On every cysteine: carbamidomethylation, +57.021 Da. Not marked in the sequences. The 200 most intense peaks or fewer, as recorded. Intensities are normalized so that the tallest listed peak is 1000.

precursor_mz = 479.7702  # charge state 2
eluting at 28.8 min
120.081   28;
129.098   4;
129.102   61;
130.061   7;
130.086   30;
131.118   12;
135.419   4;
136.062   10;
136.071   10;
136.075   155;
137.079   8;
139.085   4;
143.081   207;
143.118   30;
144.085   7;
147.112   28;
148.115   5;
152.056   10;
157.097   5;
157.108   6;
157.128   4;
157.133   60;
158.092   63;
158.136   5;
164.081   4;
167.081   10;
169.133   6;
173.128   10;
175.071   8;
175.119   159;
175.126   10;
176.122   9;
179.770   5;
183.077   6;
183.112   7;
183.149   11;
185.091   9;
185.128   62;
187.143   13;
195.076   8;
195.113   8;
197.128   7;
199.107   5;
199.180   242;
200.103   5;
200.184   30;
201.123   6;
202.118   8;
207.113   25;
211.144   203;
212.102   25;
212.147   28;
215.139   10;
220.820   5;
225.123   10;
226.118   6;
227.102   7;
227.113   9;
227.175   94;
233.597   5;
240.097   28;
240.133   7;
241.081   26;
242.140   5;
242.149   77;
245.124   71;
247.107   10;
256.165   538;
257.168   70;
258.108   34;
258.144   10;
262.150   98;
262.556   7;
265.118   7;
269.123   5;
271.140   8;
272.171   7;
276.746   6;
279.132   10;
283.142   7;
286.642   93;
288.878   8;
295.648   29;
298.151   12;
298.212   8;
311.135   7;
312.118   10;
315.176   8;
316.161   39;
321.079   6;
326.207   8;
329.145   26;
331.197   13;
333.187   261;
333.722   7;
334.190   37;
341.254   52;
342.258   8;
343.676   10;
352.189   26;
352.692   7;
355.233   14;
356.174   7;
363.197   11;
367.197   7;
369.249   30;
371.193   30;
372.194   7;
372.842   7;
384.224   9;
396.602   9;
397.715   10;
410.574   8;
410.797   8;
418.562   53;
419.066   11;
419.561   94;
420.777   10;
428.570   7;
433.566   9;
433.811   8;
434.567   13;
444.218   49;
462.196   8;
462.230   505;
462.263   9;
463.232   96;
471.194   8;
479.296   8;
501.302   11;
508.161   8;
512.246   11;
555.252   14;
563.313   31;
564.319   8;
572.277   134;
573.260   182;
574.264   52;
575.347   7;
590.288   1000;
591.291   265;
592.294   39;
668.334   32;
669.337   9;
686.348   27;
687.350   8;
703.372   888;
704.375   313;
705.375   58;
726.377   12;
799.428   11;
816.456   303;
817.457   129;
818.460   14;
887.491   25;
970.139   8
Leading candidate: AALLQEASR - very high, 99%
Mods: none | Calculated mass: 957.5243 Da | Intensity explained: 81% | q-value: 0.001 | Organism: Saccharomyces cerevisiae | Measured neutral mass: 957.526 Da
Annotation:
143.081,b2
144.085,b2 13C
157.108,y1-H2O
157.133,int AL-CO
158.092,y1-NH3
158.136,int AL-CO 13C
175.119,y1
176.122,y1 13C
185.128,int AL
199.180,int LL-CO
200.184,int LL-CO 13C
227.175,int LL
240.097,int QE-H2O
242.149,int LQ
245.124,y2-NH3
256.165,b3
257.168,b3 13C
258.108,int QE
262.150,y2
286.642,y5-H2O 2+
295.648,y5 2+
298.212,int ALL
311.135,int QEA-H2O
315.176,y3-H2O
316.161,y3-NH3
329.145,int QEA
333.187,y3
334.190,y3 13C
341.254,a4
342.258,a4 13C
343.676,y6-NH3 2+
352.189,y6 2+
352.692,y6 2+ 13C
355.233,int LLQ
369.249,b4
371.193,int LQE
372.194,int LQE 13C
444.218,y4-H2O
462.230,y4
463.232,y4 13C
572.277,y5-H2O
573.260,y5-NH3
574.264,y5-NH3 13C
590.288,y5
591.291,y5 13C
592.294,y5 13C2
686.348,y6-NH3
687.350,y6-NH3 13C
703.372,y6
704.375,y6 13C
705.375,y6 13C2
799.428,y7-NH3
816.456,y7
817.457,y7 13C
818.460,y7 13C2
887.491,y8

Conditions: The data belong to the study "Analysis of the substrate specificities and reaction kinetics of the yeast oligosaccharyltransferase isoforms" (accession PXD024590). The sample was taken from Saccharomyces cerevisiae. Conditions of this sample: strain: BY4742 derivative; material: purified oligosaccharyltransferase complex; genotype: OST3 complex only (ost6 deletion, OST3 overexpression, OST4-1D4 tag); extract: tryptic peptides, EndoH deglycosylated. The digest was prepared with trypsin. Acquired on Q Exactive with HCD.